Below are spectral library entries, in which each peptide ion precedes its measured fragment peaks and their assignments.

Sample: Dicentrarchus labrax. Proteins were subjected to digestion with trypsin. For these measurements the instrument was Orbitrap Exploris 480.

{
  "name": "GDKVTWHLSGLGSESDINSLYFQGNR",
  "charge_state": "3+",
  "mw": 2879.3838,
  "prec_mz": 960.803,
  "mz_array": [120.0808,129.1023,136.0758,138.0549,147.1129,159.0915,169.1334,175.1190,197.1285,201.1233,202.0825,204.0863,283.1408,301.1507,315.1662,328.1693,331.1431,346.1831,382.2082,400.2184,474.2421,583.8174,621.3110,687.3539,725.3599,734.3728,784.3739,795.3782,824.4039,825.4174,826.3879,835.3956,874.4280,877.9333,878.4420,891.9391,897.4594,937.4923,942.4309,943.4344,948.9460,949.4611,962.4457,983.4566,984.4867,992.4823,992.9719,1024.5225,1081.5208,1097.5485,1098.5321,1109.5085,1194.6202,1211.6166,1241.5823,1251.6449,1270.5823,1308.6246,1326.6479,1396.6465,1413.6791,1669.7764,1686.7927,1687.7657],
  "intensity_array": [10,62,19,17,11,8,7,14,9,7,7,8,10,8,7,12,12,28,7,20,27,8,60,8,8,8,96,7,14,7,14,44,8,8,10,13,42,17,8,10,8,11,28,16,62,9,8,8,17,9,100,8,19,23,8,7,9,9,15,7,23,14,8,9],
  "assignment": ["Imm-F","","Imm-Y","","","Imm-W","","y_1","","VT internal","NS internal","","b_3-H2O","b_3","INS internal","","","y_3","b_4-H2O","b_4","y_4","","y_5","b_6","b_14-H2O^2+","b_14^2+","y_6","","b_7","","b_16-H2O^2+","b_16^2+","","","","b_17^2+","y_7","b_8","","","b_18^2+","","","b_19-H2O^2+","y_8","b_19^2+","","b_9","y_9-NH3","","y_9","","b_11","y_10","","b_12","","y_11-H2O","y_11","y_12-NH3","y_12","b_16","y_15",""]
}
Probability correct: 99%

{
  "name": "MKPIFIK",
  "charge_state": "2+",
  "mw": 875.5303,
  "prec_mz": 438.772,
  "mz_array": [120.0808,129.1023,130.0867,136.0757,147.1130,173.1284,175.1191,183.1494,211.1443,212.1420,215.1209,233.1651,239.1142,243.1162,260.1431,260.1966,261.1591,309.2054,338.1820,358.2127,407.2657,429.7508,443.3022,471.2977,486.3073,520.3533,599.3958,617.4029,675.3200,745.4985,762.3541,777.3947],
  "intensity_array": [2,100,5,1,8,1,3,6,11,2,2,2,2,2,4,4,1,4,1,22,11,2,4,5,1,2,1,41,2,3,3,1],
  "assignment": ["Imm-F","y_1-H2O","y_1-NH3","","y_1","","","","","","","","","b_2-NH3","b_2","y_2","","y_5^2+","","PIF internal","y_3","","","PIFI internal","KPIF internal","y_4","","y_5","","y_6","",""]
}
Probability correct: 99%

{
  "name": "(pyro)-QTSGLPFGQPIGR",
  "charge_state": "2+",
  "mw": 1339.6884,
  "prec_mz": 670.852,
  "mz_array": [120.0808,129.1022,130.0653,130.0860,136.0757,147.1128,158.0928,159.0910,175.1191,183.1480,199.1807,211.1441,212.1029,215.1386,217.1336,227.1756,230.1121,232.1405,245.1285,256.1458,264.0980,282.1087,284.1394,286.1507,300.1183,310.1763,311.1332,319.1765,329.1461,339.1298,357.1404,385.1870,387.1993,430.2087,436.2430,442.2833,470.2255,495.2253,529.2520,573.2773,598.2250,611.2950,619.3046,619.8054,621.8115,627.3572,627.7914,628.3717,640.8158,649.3249,649.8207,652.3213,653.3131,770.3873,774.4265,846.3712,854.4536,855.4758,871.4784,917.4143,1013.4871,1030.5001,1145.5590,1242.6110],
  "intensity_array": [14,16,6,7,21,11,3,3,8,4,4,3,4,3,12,5,6,7,7,5,8,6,9,7,3,10,5,4,3,29,26,5,9,9,14,23,4,5,26,3,9,3,4,6,3,22,3,6,5,5,17,4,6,7,11,4,4,4,100,9,4,6,4,3],
  "assignment": ["Imm-F","","","","","","y_1-NH3","","y_1","LP-CO internal","","LP internal","","","PF-CO internal","","","y_2","PF internal","","","b_3-H2O","","","b_3","","","","a_4","b_4-H2O","b_4","","","PFGQ internal","y_8^2+","","b_5","","","","","","","","","y_6","","","","","","","","","y_7","","y_8-NH3","","y_8","","","","",""]
}
Probability correct: 99%

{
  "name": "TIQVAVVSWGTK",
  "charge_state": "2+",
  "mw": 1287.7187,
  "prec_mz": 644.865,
  "mz_array": [120.0808,129.1023,130.0862,136.0757,143.1177,145.0972,147.1128,159.0920,171.1125,173.0922,175.1193,182.1288,183.1135,183.1490,186.0375,187.1441,197.1287,199.1078,200.1393,201.1237,207.1130,210.1230,211.1441,215.1391,227.1028,228.1344,233.1284,235.1075,242.1500,248.1607,299.1717,305.1824,310.2126,340.1869,343.1985,353.2188,381.2127,398.2401,416.3001,420.6455,442.2672,491.2617,502.2642,526.7595,528.7956,575.2591,578.2938,583.3043,589.2523,638.7947,668.3856,677.3617,771.3547,776.4308,814.8745,840.4307,841.4462,847.4678,946.5379,955.4586,1052.5126,1057.5691,1074.5957,1276.5806],
  "intensity_array": [17,19,4,29,8,8,10,6,5,5,13,5,7,13,4,100,4,8,18,4,8,4,8,30,18,10,4,5,6,5,5,11,3,10,27,6,5,3,4,3,4,13,3,13,22,5,28,5,4,4,6,32,3,22,4,6,3,55,31,5,20,12,25,5],
  "assignment": ["","y_1-H2O","y_1-NH3","","VA-CO internal","","y_1","Imm-W","VA internal","","","","","","","a_2","b_2-H2O","","QV-CO internal","","","","","b_2","","QV internal","","","IQ internal","y_2","QVA internal","y_3","","","b_3","","","QVAV internal","","","b_4","y_4","","","y_10-H2O^2+","","y_5","","","","","y_6","","y_7","","","","y_8","y_9","","","y_10-NH3","y_10",""]
}
Probability correct: 99%